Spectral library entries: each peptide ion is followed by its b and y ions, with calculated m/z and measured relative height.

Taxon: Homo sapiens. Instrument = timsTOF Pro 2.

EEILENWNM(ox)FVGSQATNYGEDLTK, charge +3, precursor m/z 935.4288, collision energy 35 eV
[361.245, 30] "y3"
[372.177, 68] "b3"
[476.271, 91] "y4"
[485.261, 53] "b4"
[605.314, 77] "y5"
[614.303, 39] "b5"
[662.336, 80] "y6"
[663.812, 71] "y12²⁺"
[692.323, 67] "y13²⁺"
[728.346, 54] "b6"
[741.857, 100] "y14²⁺"
[825.399, 97] "y7"
[914.425, 49] "b7"
[939.442, 22] "y8"
[945.931, 60] "y17²⁺"
[1040.490, 34] "y9"
[1111.527, 56] "y10"
[1160.513, 88] "y20²⁺"
[1175.504, 33] "b9"
[1383.639, 25] "y13"

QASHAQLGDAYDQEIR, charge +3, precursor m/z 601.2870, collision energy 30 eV
[288.203, 25] "y2"
[312.148, 27] "b6²⁺"
[330.669, 31] "y5²⁺"
[397.201, 26] "b8²⁺"
[412.201, 11] "y6²⁺"
[417.246, 19] "y3"
[424.194, 16] "b4"
[447.719, 28] "y7²⁺"
[454.715, 32] "b9²⁺"
[490.233, 19] "b10²⁺"
[495.231, 39] "b5"
[505.233, 25] "y8²⁺"
[533.744, 15] "y9²⁺"
[545.304, 27] "y4"
[590.286, 26] "y10²⁺"
[623.290, 20] "b6"
[629.278, 29] "b12²⁺"
[660.331, 100] "y5"
[693.308, 3] "b13²⁺"
[736.374, 11] "b7"
[758.363, 16] "y13²⁺"
[793.395, 15] "b8"
[801.879, 15] "y14²⁺"
[823.394, 48] "y6"
[837.398, 27] "y15²⁺"
[894.432, 44] "y7"
[908.422, 23] "b9"
[979.459, 28] "b10"
[1009.458, 18] "y8"
[1066.480, 20] "y9"
[1142.522, 3] "b11"
[1179.564, 9] "y10"

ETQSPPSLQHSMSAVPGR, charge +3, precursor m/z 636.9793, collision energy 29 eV
[446.188, 71] "b4"
[535.264, 52] "y10²⁺"
[586.331, 22] "y6"
[591.806, 44] "y11²⁺"
[683.848, 62] "y13²⁺"
[732.375, 100] "y14²⁺"
[741.338, 35] "b14²⁺"
[775.891, 42] "y15²⁺"
[839.920, 23] "y16²⁺"
[840.410, 61] "b8"

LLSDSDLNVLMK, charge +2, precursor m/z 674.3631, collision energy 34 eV
[278.153, 68] "y2"
[391.237, 41] "y3"
[490.306, 59] "y4"
[516.266, 76] "b5"
[604.349, 35] "y5"
[631.293, 48] "b6"
[717.433, 11] "y6"
[832.460, 34] "y7"
[858.420, 33] "b8"
[919.492, 63] "y8"
[957.489, 45] "b9"
[1034.519, 48] "y9"
[1070.573, 21] "b10"
[1121.551, 100] "y10"
[1234.635, 37] "y11"

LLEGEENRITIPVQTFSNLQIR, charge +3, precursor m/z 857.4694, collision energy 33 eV
[227.175, 5] "b2"
[288.203, 8] "y2"
[356.218, 2] "b3"
[413.239, 4] "b4"
[416.262, 8] "y3"
[439.248, 3] "y7²⁺"
[489.772, 4] "y8²⁺"
[527.780, 7] "b9²⁺"
[529.346, 5] "y4"
[542.282, 7] "b5"
[553.801, 11] "y9²⁺"
[578.304, 22] "b10²⁺"
[634.846, 30] "b11²⁺"
[643.389, 11] "y5"
[651.862, 100] "y11²⁺"
[671.325, 5] "b6"
[683.372, 13] "b12²⁺"
[708.404, 6] "y12²⁺"
[730.421, 16] "y6"
[732.906, 10] "b13²⁺"
[758.928, 13] "y13²⁺"
[785.368, 5] "b7"
[796.936, 15] "b14²⁺"
[815.470, 5] "y14²⁺"
[847.460, 11] "b15²⁺"
[877.489, 19] "y7"
[893.520, 5] "y15²⁺"
[920.994, 6] "b16²⁺"
[941.469, 7] "b8"
[950.542, 6] "y16²⁺"
[964.510, 4] "b17²⁺"
[978.537, 27] "y8"
[1015.063, 5] "y17²⁺"
[1021.531, 3] "b18²⁺"
[1054.553, 3] "b9"
[1078.073, 7] "b19²⁺"
[1079.584, 4] "y18²⁺"
[1106.595, 13] "y9"
[1108.095, 8] "y19²⁺"
[1142.103, 7] "b20²⁺"
[1155.600, 14] "b10"
[1172.616, 14] "y20²⁺"
[1198.645, 2] "b21²⁺"
[1205.664, 7] "y10"
[1229.158, 3] "y21²⁺"
[1268.684, 33] "b11"
[1302.716, 10] "y11"
[1415.801, 4] "y12"
[1464.806, 1] "b13"
[1592.864, 2] "b14"
[1693.912, 2] "b15"

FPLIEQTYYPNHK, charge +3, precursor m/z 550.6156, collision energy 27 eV
[245.128, 33] "b2"
[248.137, 28] "y4²⁺"
[284.172, 22] "y2"
[358.213, 11] "b3"
[398.215, 6] "y3"
[411.201, 19] "y6²⁺"
[461.725, 26] "y7²⁺"
[471.297, 14] "b4"
[495.267, 100] "y4"
[525.754, 17] "y8²⁺"
[590.275, 20] "y9²⁺"
[600.339, 29] "b5"
[646.817, 24] "y10²⁺"
[658.331, 37] "y5"
[703.359, 12] "y11²⁺"
[728.398, 4] "b6"
[751.886, 12] "y12²⁺"
[752.367, 17] "b12²⁺"
[821.394, 22] "y6"
[829.445, 20] "b7"
[922.442, 7] "y7"
[992.509, 15] "b8"
[1050.500, 13] "y8"
[1155.572, 3] "b9"
[1179.543, 3] "y9"
[1292.627, 11] "y10"

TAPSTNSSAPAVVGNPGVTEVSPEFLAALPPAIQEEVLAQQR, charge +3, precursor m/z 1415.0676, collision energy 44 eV
[303.178, 44] "y2"
[502.273, 15] "y4"
[739.902, 100] "y13²⁺"
[746.332, 17] "b8"
[796.444, 17] "y14²⁺"
[817.369, 23] "b9"
[867.481, 28] "y16²⁺"
[1084.527, 30] "b12"
[1110.605, 37] "y20²⁺"
[1183.595, 28] "b13"
[1381.743, 15] "y12"
[1478.796, 25] "y13"
[1530.804, 39] "y29²⁺"
[1580.338, 6] "y30²⁺"
[1591.880, 6] "y14"

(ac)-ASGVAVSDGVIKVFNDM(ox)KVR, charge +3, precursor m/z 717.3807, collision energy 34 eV
[201.087, 19] "b2"
[258.108, 37] "b3"
[357.177, 28] "b4"
[428.214, 53] "b5"
[463.232, 31] "y7²⁺"
[512.766, 21] "y8²⁺"
[527.282, 17] "b6"
[549.318, 25] "y4"
[576.813, 39] "y9²⁺"
[613.343, 9] "b13²⁺"
[614.314, 15] "b7"
[633.355, 24] "y10²⁺"
[664.345, 22] "y5"
[682.890, 21] "y11²⁺"
[711.400, 23] "y12²⁺"
[768.914, 25] "y13²⁺"
[778.388, 10] "y6"
[786.363, 38] "b9"
[812.430, 52] "y14²⁺"
[861.964, 80] "y15²⁺"
[897.483, 100] "y16²⁺"
[925.456, 23] "y7"
[938.977, 20] "b18²⁺"
[947.017, 20] "y17²⁺"
[975.527, 26] "y18²⁺"
[998.515, 22] "b11"
[1019.044, 27] "y19²⁺"
[1024.524, 23] "y8"
[1152.619, 5] "y9"
[1225.679, 4] "b13"
[1265.703, 15] "y10"
[1372.747, 20] "b14"